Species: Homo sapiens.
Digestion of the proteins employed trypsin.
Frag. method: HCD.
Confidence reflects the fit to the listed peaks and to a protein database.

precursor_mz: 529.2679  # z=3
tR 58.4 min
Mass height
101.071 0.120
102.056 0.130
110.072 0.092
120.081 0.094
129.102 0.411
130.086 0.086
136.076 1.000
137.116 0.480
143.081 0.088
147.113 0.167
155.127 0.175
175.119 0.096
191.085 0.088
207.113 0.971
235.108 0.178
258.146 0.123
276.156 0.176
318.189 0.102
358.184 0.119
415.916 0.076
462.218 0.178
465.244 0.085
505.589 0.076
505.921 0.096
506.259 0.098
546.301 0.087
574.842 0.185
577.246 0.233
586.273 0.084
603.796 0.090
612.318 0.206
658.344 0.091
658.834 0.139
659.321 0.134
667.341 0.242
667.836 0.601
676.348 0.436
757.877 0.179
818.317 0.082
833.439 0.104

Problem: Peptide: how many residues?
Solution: It has 13 residues.

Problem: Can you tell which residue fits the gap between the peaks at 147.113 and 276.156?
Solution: Peak-to-peak difference 129.043; matches glutamate (E), residue mass 129.043.

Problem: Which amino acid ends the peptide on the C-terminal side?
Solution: Lysine, symbol K.

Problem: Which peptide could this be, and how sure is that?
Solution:
1. AYQNYIKKN(deam)GEEK (prob. 0.99)

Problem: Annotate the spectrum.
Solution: 101.071 = immonium Q, 102.056 = immonium E, 129.102 = y1-H2O, 130.086 = y1-NH3, 136.076 = immonium Y, 147.113 = y1, 207.113 = a2, 235.108 = b2, 258.146 = y2-H2O, 276.156 = y2, 462.218 = y4, 465.244 = y8-NH3 2+, 505.589 = y12 3+, 505.921 = y12 3+ isotope, 506.259 = y12 3+ 2nd isotope, 577.246 = y5, 603.796 = y10-NH3 2+, 612.318 = y10 2+, 667.341 = y11-H2O 2+, 667.836 = y11-NH3 2+, 676.348 = y11 2+, 757.877 = y12 2+, 833.439 = y7